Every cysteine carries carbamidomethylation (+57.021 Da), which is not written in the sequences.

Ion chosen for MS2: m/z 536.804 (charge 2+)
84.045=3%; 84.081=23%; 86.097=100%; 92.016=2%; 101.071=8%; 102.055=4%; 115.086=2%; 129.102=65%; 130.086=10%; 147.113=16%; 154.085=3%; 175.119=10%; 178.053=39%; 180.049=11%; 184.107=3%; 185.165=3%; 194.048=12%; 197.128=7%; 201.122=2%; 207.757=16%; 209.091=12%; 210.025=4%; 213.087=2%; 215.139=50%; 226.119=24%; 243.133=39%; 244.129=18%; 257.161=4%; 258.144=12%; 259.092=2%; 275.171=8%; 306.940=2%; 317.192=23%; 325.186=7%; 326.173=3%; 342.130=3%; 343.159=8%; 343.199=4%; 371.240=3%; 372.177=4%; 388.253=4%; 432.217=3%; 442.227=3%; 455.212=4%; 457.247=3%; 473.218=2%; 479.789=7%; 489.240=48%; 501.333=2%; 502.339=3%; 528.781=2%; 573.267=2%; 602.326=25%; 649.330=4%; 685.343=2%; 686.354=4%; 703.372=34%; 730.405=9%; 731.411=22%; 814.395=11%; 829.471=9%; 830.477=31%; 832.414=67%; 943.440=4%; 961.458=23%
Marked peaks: 147.113: y1; 275.171: y2; 388.253: y3; 501.333: y4; 730.405: y6; 829.471: y7; 244.129: b2; 343.199: b3; 457.247: b4; 685.343: b6; 129.102: y1-18; 130.086: y1-17; 257.161: y2-18; 258.144: y2-17; 226.119: b2-18; 325.186: b3-18; 326.173: b3-17; 343.159: int. NDI; 442.227: int. VNDI; 84.045: Imm-Q-17; 84.081: Imm-K-17; 86.097: Imm-L/I; 101.071: Imm-Q
Candidate: DKVNDILQK (confident)
Modified residues: none; Calculated mass: 1071.5924 Da; Explained intensity: 38%; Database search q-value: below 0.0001; Taxon: Amycolatopsis mediterranei; Stretches of unproven order: D1-K2
Further peaks fit a co-eluting peptide: IEETLGDAAR (2+, m/z 537.77): 175.119: y1; 243.133: b2; 317.192: y3; 372.177: b3; 432.217: y4; 489.240: y5; 602.326: y6; 703.372: y7; 832.414: y8; 961.458: y9

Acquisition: The sample was taken from Amycolatopsis mediterranei S699. Proteins were digested with trypsin. The instrument used was Q Exactive.